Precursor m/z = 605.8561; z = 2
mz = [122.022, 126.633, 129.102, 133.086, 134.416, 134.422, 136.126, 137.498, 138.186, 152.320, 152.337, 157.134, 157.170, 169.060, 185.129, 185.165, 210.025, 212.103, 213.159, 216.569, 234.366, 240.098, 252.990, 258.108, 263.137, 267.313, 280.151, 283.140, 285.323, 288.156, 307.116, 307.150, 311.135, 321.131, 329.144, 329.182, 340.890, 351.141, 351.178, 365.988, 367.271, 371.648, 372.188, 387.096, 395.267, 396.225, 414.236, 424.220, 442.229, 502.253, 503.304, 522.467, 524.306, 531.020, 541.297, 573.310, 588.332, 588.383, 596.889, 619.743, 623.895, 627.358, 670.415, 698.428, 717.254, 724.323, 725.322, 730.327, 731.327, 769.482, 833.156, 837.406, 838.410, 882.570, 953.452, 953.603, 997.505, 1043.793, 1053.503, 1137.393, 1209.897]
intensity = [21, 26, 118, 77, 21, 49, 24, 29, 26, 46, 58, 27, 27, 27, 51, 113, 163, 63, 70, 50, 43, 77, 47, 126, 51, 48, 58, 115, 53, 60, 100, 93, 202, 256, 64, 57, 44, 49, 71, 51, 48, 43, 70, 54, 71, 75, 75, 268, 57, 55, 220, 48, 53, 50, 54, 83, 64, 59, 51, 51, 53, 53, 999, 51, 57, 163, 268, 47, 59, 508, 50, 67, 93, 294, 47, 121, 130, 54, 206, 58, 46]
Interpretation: EGAALVPALLEK
Estimated probability: 90%
Modifications: none | Intensity explained: 40% | Backbone bonds with an ion: 4 of 11 | Source protein: N-acetyl-gamma-glutamyl-phosphate reductase (argC, Q3ZZX5) | Protein's organism: Dehalococcoides mccartyi | Measured neutral mass: 1209.698 Da
Ions assigned:
670.415 y6
769.482 y7
882.570 y8
953.603 y9
258.108 b3
329.144 b4
442.229 b5
541.297 b6
129.102 y1-H2O
169.060 b2-H2O
240.098 b3-H2O
311.135 b4-H2O
424.220 b5-H2O
414.236 a5
395.267 int PALL
524.306 int PALLE

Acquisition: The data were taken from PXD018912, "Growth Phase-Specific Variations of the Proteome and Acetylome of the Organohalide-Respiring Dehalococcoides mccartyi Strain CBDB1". The sample analysed here came from Dehalococcoides mccartyi CBDB1. Sample details: strain: CBDB1; material: cells; medium: carbonate-buffered synthetic medium with acetate, hydrogen and 1,2,3-trichlorobenzene. Proteolysis was carried out with trypsin.